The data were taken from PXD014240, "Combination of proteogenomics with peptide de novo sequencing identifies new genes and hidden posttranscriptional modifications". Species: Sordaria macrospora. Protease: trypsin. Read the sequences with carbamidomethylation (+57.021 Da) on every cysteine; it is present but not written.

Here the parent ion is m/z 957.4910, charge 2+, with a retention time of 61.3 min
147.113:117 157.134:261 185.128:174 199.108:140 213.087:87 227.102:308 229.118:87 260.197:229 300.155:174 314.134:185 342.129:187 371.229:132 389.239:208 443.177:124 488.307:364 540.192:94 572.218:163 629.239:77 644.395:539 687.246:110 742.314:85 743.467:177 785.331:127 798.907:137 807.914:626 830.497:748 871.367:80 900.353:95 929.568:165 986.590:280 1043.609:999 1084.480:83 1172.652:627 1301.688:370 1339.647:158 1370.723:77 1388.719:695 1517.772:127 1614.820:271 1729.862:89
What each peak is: y1 +K at 147.113, y2 +L at 260.197, y3 +E at 389.239, y4 +V at 488.307, y6 +GV at 644.395, y7 +V at 743.467, y8 +S at 830.497, y9 +V at 929.568, y10 +G at 986.590, y11 +G at 1043.609, y12 +E at 1172.652, y13 +E at 1301.688, y14 +S at 1388.719, y15 +E at 1517.772, y16 +P at 1614.820, y16^2 at 807.914, y17 +D at 1729.862, b2 +AI at 185.128, b3 +D at 300.155, b8 at 871.367, b11 +GGV at 1084.480, y3-H2O at 371.229, y14-H2O at 1370.723, y16-H2O^2 at 798.907, a2 at 157.134, internal PE-CO at 199.108, internal DP at 213.087, internal PE at 227.102, internal ID at 229.118, internal PES at 314.134, internal DPE at 342.129, internal PESE at 443.177, internal PESEE at 572.218, internal PESEEG at 629.239
Sequences that fit: {"AIDPESEEGGVSVGVVELK": "firm, 99%"}
Formula: C82H136N20O32; Precursor mass error: +2.3 ppm; Matched intensity: 93%; Peptide ends: one end was not made by the enzyme; Order taken from the database: A1-I2, G14-V15